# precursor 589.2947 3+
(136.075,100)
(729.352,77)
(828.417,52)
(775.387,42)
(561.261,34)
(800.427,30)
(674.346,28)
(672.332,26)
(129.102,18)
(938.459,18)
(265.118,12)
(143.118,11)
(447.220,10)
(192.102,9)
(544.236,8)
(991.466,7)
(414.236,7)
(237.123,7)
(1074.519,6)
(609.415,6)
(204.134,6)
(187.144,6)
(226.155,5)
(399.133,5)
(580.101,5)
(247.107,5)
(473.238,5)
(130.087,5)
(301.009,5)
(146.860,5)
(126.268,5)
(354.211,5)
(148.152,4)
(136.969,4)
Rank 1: LRTEGDGVYTLNNE[Carbamidomethyl]K (0.70)
Neutral mass: 1764.862 Da
Interpreted peaks: 129.102 y1-H2O, 130.087 y1-NH3, 136.075 imm. Y, 237.123 int. YT-CO, 247.107 int. YT-H2O, 265.118 int. YT, 354.211 b3-NH3, 447.220 y3, 544.236 y4-NH3, 561.261 y4, 672.332 b6, 674.346 y5, 729.352 b7, 775.387 y6, 800.427 a8, 828.417 b8, 938.459 y7, 1074.519 b10-H2O

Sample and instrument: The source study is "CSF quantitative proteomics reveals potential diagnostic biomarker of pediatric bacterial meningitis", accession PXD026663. The sample was prepared from Homo sapiens. Sample conditions: material: cerebrospinal fluid. For digestion, trypsin was used. Data were collected on Q Exactive. These are deconvoluted peaks, so an ion of higher charge, the precursor included, can appear at its 1+ m/z.